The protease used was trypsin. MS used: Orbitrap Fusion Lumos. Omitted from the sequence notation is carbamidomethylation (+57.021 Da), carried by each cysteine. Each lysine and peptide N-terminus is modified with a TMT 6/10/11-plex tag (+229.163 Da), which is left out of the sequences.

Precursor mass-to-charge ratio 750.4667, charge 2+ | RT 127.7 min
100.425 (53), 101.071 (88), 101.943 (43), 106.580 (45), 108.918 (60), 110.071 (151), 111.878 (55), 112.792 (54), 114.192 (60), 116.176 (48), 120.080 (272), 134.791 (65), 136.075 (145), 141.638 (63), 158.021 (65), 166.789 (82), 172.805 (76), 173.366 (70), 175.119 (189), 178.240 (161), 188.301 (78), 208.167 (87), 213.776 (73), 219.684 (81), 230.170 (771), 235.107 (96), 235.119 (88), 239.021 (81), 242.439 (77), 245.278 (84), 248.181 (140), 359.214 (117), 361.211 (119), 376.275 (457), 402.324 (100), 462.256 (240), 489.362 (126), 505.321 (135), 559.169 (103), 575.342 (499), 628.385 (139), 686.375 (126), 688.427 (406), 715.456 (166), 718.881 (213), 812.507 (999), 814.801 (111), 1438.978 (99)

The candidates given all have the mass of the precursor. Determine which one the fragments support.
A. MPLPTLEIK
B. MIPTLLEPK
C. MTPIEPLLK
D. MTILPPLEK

Chosen: D (MTILPPLEK). Matched b and y ion counts: 3 for A, 3 for B, 4 for C and 8 for D.

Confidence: secure, 99%
Marked peaks:
y(1) 376.275
y(2) 505.321
y(4) 715.456
y(5) 812.507
b(1) 361.211
b(2) 462.256
b(3) 575.342
b(4) 688.427
tag ion 230.170